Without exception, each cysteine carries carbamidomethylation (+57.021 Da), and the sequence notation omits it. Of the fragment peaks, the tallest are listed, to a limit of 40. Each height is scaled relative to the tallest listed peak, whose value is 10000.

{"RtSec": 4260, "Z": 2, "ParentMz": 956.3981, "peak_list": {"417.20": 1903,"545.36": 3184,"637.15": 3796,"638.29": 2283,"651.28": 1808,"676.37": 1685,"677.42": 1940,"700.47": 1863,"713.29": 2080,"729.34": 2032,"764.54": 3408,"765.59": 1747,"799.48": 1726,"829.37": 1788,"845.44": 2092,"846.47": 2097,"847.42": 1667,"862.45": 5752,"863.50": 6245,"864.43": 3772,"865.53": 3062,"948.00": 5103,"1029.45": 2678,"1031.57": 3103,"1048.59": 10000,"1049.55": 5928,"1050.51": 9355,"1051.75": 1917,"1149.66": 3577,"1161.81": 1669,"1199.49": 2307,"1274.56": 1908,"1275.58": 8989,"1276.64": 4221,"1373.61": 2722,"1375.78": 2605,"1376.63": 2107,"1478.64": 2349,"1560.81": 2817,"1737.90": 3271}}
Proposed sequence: MGYWVNMDDAYWTMK as its M+1 isotope, 0.15; else MGYWVN(deam)MDDAYWTMK, 0.15
Peak identities for the first candidate:
ion	m/z
b5	637.15
y6	799.48
y8	1029.45
y10	1274.56
y11	1373.61

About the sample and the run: Sample organism: Cutibacterium granulosum DSM 20700. enzyme=trypsin. Fragmentation by CID; spectra measured on Orbitrap Fusion Lumos. The fragment scans are low resolution (about ±0.5 m/z).